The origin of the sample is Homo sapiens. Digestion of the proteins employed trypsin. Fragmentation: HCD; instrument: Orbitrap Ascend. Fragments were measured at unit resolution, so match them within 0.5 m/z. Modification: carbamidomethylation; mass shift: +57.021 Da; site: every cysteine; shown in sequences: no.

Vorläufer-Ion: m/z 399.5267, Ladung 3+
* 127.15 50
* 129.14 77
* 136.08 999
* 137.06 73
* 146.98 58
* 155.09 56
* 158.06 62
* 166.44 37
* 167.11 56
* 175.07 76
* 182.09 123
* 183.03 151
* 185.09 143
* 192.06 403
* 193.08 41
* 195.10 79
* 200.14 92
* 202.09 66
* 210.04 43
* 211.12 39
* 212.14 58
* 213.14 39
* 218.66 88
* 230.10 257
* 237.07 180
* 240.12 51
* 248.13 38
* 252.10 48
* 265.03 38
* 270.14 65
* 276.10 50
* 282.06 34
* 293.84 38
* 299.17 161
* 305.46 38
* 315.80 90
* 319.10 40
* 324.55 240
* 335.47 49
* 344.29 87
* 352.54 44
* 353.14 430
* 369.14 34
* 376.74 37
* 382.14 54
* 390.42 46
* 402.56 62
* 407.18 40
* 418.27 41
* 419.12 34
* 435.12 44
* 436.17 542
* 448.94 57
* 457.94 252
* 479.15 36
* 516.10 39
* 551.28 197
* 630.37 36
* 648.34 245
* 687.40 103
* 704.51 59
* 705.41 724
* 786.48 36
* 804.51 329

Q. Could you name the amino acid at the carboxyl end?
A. Arginine [R].

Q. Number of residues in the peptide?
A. Residues: 10.

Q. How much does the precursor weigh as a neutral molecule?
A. Subtract 1.00728 from the m/z and multiply the result by 3: 1195.558 Da.

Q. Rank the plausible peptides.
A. YTQVGPDHNR[+10.0083]
How sure: 99%

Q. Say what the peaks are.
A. 136.08 (Y immonium) | 185.09 (y1) | 218.66 (y3(2+)) | 237.07 (a2) | 265.03 (b2) | 299.17 (y2) | 315.80 (y5-H2O(2+)) | 324.55 (y5(2+)) | 344.29 (y6-H2O(2+)) | 353.14 (y6(2+)) | 436.17 (y3) | 457.94 (y8-H2O(2+)) | 551.28 (y4) | 648.34 (y5) | 687.40 (y6-H2O) | 705.41 (y6) | 804.51 (y7)

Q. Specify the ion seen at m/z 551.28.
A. The m/z 551.28 peak is y4, meaning the last 4 residues (DHNR), charge 1+.

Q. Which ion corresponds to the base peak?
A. m/z 136.08: Y immonium, the immonium ion of tyrosine.

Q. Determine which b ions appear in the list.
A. b2.